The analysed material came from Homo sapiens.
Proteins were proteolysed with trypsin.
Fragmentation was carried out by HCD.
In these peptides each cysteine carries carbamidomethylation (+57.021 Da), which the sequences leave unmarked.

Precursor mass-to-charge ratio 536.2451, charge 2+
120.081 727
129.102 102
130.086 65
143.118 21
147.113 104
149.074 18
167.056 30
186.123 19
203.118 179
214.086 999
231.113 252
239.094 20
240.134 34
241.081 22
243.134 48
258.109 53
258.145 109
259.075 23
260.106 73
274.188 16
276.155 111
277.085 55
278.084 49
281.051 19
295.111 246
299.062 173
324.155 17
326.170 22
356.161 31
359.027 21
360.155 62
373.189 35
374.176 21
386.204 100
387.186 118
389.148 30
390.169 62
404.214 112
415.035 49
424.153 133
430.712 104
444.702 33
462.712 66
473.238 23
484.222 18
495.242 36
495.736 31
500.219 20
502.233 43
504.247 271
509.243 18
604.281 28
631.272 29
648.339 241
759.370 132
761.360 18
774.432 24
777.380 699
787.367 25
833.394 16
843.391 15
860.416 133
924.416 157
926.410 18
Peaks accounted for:
m/z 120.08: imm(F)
m/z 777.38: y6+
m/z 504.25: p-CH4SO++
m/z 231.11: b2-CH4SO+
m/z 295.11: b2+
m/z 648.34: y5+
m/z 924.42: y7+
m/z 424.15: b3+
m/z 860.42: y7-CH4SO+
m/z 759.37: y6-H2O+
m/z 387.19: y3-NH3+
m/z 404.21: y3+
m/z 276.16: y2+
m/z 258.15: y2-H2O+
m/z 147.11: y1+
m/z 430.71: y7-CH4SO++
m/z 129.10: y1-H2O+
m/z 386.20: y3-H2O+
m/z 260.11: int MQ
m/z 462.71: y7++
m/z 130.09: y1-NH3+
m/z 360.16: b3-CH4SO+
m/z 390.17: int M(ox)EL
m/z 277.09: int M(ox)E
m/z 258.11: int QE
m/z 243.13: int EL
m/z 502.23: int ELMQ
m/z 373.19: int LMQ
m/z 356.16: int ELM-H2O
m/z 389.15: int MQE
m/z 604.28: b5-CH4SO+
m/z 259.08: int M(ox)E-H2O
m/z 473.24: b4-CH4SO+
m/z 374.18: int ELM
Top candidate: FM(ox)ELMQEK (prob. 0.99)
Theoretical neutral mass: 1070.4777 Da | Precursor mass error: -1.9 ppm | Intensity explained: 69% | Bond coverage: 6 of 7 | Species: Homo sapiens | Measured neutral mass: 1070.476 Da | Residues the ladder does not order: L4-M5